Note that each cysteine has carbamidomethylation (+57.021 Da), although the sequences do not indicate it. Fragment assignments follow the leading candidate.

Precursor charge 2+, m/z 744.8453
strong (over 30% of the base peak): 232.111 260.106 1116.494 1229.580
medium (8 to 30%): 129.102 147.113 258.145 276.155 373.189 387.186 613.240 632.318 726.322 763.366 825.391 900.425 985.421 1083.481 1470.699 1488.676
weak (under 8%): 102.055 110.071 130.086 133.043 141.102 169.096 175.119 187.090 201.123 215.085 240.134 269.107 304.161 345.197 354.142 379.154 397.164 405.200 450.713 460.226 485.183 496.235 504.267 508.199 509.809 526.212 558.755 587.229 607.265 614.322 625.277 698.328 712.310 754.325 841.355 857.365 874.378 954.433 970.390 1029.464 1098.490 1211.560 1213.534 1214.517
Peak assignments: a2 232.11 | b2 260.11 | y10 1229.58 | y9 1116.49 | y7 900.43 | b6 726.32 | y6 763.37 | p 1488.68 | y2-H2O 258.15 | y2 276.16 | y3-H2O 387.19 | y1 147.11 | y1-H2O 129.10 | b8 985.42 | b3 373.19 | y5 632.32 | y8 1029.46 | y1-NH3 130.09 | a1 133.04 | y3 405.20 | b7 857.37 | y4 504.27 | internal-HMQ 397.16 | internal-SEH 354.14 | y9(2+) 558.76 | internal-HM 269.11 | y7(2+) 450.71 | internal-SEHM 485.18 | internal-IS 201.12 | b10 1213.53 | Imm-H 110.07 | a6 698.33 | b4 460.23 | Imm-E 102.06 | a3 345.20 | y10-H2O 1211.56 | y9-H2O 1098.49 | y5-H2O 614.32 | b10(2+) 607.27 | internal-HMQV 496.24
Possible sequences: {"CVISEHMQVEEK": 0.99}
PTMs: only the fixed ones
Calculated mass: 1487.6749 Da
Precursor mass error: +0.8 ppm
Explained intensity: 80%
Bonds covered: 10 of 11
Measured neutral mass: 1487.676 Da
Order not fixed by the main ion series: C1-V2

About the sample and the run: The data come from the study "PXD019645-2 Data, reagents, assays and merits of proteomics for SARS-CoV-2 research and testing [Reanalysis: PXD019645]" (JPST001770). Peptides were generated by digestion with trypsin. The data come from Orbitrap Fusion Lumos.